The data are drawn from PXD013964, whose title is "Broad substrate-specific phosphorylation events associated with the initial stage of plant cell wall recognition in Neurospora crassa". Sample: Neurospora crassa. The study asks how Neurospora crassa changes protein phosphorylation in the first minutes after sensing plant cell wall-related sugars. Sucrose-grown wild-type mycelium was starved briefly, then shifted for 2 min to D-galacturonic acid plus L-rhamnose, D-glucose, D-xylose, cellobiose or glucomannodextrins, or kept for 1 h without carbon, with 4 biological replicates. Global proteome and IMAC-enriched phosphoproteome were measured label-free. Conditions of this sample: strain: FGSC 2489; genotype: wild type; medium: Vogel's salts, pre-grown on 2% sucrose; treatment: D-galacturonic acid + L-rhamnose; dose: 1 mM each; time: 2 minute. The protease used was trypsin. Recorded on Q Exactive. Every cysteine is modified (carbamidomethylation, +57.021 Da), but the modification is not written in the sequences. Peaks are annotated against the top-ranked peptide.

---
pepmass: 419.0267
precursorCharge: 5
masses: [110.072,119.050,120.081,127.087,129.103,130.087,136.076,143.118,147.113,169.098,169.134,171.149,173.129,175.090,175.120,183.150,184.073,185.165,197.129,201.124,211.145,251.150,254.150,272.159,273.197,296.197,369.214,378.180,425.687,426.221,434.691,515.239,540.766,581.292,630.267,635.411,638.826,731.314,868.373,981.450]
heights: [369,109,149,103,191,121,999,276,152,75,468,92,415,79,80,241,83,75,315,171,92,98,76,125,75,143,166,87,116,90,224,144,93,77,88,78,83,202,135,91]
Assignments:
imm. Y	136.076
int PV-CO	169.134
a2	173.129
imm. H	110.072
int PV	197.129
int PI-CO	183.150
y7++	434.691
y6	731.314
y1-H2O	129.103
b2	201.124
b4	369.214
y1	147.113
y4	515.239
int PVV	296.197
y7	868.373
b3	272.159
y1-NH3	130.087
y7-H2O++	425.687
int LH	251.150
y9++	540.766
int PI	211.145
y8	981.450
y11+++	426.221
y5	630.267
y3	378.180
y11++	638.826
y10-H2O++	581.292
b3-H2O	254.150
int AP	169.098
Assignment: SIAPIYGIPVVLHTDHCAK - secure
Modified residues: only the fixed ones; Molecular formula: C95H151N25O26S; Theoretical neutral mass: 2090.0983 Da; Precursor error: -0.6 ppm; Share of listed intensity explained: 82%; Cleavages seen: 12 of 18